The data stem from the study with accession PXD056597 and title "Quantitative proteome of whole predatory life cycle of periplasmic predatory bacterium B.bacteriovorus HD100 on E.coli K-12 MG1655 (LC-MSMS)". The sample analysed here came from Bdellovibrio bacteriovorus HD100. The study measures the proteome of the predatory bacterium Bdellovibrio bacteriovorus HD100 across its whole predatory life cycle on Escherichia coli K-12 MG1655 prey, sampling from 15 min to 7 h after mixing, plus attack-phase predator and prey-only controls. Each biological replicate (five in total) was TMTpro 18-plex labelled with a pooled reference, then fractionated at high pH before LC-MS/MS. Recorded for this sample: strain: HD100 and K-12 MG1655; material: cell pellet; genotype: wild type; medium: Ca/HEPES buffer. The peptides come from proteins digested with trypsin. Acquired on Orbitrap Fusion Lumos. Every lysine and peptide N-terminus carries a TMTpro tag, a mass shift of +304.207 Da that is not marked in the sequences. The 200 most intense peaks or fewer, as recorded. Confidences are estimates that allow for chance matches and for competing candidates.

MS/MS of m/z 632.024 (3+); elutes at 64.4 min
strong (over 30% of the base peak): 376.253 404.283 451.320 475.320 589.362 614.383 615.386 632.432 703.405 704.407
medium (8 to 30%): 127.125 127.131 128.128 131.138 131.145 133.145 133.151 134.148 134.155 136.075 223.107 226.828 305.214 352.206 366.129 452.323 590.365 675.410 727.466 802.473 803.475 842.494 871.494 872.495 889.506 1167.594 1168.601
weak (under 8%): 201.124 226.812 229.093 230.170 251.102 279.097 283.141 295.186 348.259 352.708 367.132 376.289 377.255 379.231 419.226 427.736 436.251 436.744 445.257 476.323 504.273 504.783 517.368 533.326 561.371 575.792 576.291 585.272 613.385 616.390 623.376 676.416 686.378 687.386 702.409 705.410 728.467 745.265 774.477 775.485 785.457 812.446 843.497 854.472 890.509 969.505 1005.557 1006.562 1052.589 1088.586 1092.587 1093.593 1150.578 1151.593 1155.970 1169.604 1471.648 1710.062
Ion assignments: reporter ion 127.125 | reporter ion 127.131 | reporter ion 128.128 | reporter ion 131.138 | reporter ion 131.145 | reporter ion 133.145 | reporter ion 133.151 | reporter ion 134.148 | reporter ion 134.155 | Imm-Y 136.075 | int(SY-28) 223.107 | int(NN) 229.093 | int(SY) 251.102 | int(YD) 279.097 | intact tag 305.214 | a1 348.259 | int(SYD) 366.129 | int(SYD) isotope 367.132 | b1 376.253 | b1 isotope 377.255 | y1 451.320 | y1 isotope 452.323 | b2 475.320 | b2 isotope 476.323 | a3 561.371 | b3 589.362 | b3 isotope 590.365 | y2 614.383 | y2 isotope 615.386 | y2 2nd isotope 616.390 | a4 675.410 | a4 isotope 676.416 | b4-17 686.378 | b4-17 isotope 687.386 | b4 703.405 | b4 isotope 704.407 | b4 2nd isotope 705.410 | y3 727.466 | y3 isotope 728.467 | a5 774.477 | a5 isotope 775.485 | b5 802.473 | b5 isotope 803.475 | y4 842.494 | y4 isotope 843.497 | b6-18 871.494 | b6-18 isotope 872.495 | b6 889.506 | b6 isotope 890.509 | y5 1005.557 | y5 isotope 1006.562 | y6 1092.587 | y6 isotope 1093.593 | b8-17 1150.578 | b8 1167.594 | b8 isotope 1168.601 | b8 2nd isotope 1169.604
Proposed peptide: AVNNVSYDIYK
Probability correct: 99%
Other possibilities: none
Modified residues: only the fixed ones | Molecular formula: C74[13C]14H138N16[15N]4O25 | Calculated monoisotopic mass: 1893.0493 Da | Matched intensity: 80% | Species: Bdellovibrio bacteriovorus